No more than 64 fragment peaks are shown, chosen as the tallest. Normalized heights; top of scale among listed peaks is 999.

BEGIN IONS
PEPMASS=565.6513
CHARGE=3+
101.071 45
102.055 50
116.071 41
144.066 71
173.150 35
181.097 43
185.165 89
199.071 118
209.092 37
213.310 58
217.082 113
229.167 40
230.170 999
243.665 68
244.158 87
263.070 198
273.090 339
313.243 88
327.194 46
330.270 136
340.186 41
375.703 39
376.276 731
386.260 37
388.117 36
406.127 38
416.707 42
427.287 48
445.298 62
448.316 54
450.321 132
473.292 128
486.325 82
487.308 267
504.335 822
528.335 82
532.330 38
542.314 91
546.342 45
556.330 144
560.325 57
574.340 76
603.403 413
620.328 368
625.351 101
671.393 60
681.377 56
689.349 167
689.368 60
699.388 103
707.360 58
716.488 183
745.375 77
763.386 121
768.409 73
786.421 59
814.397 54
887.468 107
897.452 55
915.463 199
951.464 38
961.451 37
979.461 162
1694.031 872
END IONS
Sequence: [+42.0106]-TM[+15.9949]DK[+229.1629]SELVQK[+229.1629]
Chance of being right: 99%
Runners-up: none
Mods: acetylation on the N-terminus, oxidation on M2, a TMT 6/10/11-plex tag on K4 and a TMT 6/10/11-plex tag on K10; Mass error: -0.3 ppm; Bond coverage: 7 of 9; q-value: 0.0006; Protein: 14-3-3 protein beta/alpha (YWHAB, P31946); Species: Homo sapiens; Measured neutral mass: 1693.932 Da
Peak assignments:
immonium Q 101.071
immonium E 102.055
a1 116.071
b1 144.066
intact tag 230.170
y2-NH3(2+) 244.158
b2-H2O 273.090
y1 376.276
b3-H2O 388.117
b3 406.127
b5-H2O(2+) 416.707
y2-H2O 486.325
y2-NH3 487.308
y2 504.335
internal-DK[+229.1629]S-H2O 542.314
internal-K[+229.1629]SE-H2O 556.330
internal-DK[+229.1629]S 560.325
internal-K[+229.1629]SE 574.340
y3 603.403
internal-M[+15.9949]DK[+229.1629] 620.328
internal-DK[+229.1629]SE 689.368
b4-CH4SO 699.388
internal-M[+15.9949]DK[+229.1629]S 707.360
y4 716.488
b4-H2O 745.375
b4 763.386
b5-CH4SO 786.421
b6-CH4SO 915.463
a6 951.464
b6-H2O 961.451
b6 979.461

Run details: The biological source of the sample is Homo sapiens. Sample conditions: material: esophageal biopsy; multiplexed: Barrett's esophagus, paired adjacent normal and non-Barrett's control biopsies. Proteolysis: trypsin. The measurements were made on Q Exactive HF-X. Multiply charged fragments may be listed at their singly charged m/z, since the data were charge-deconvoluted.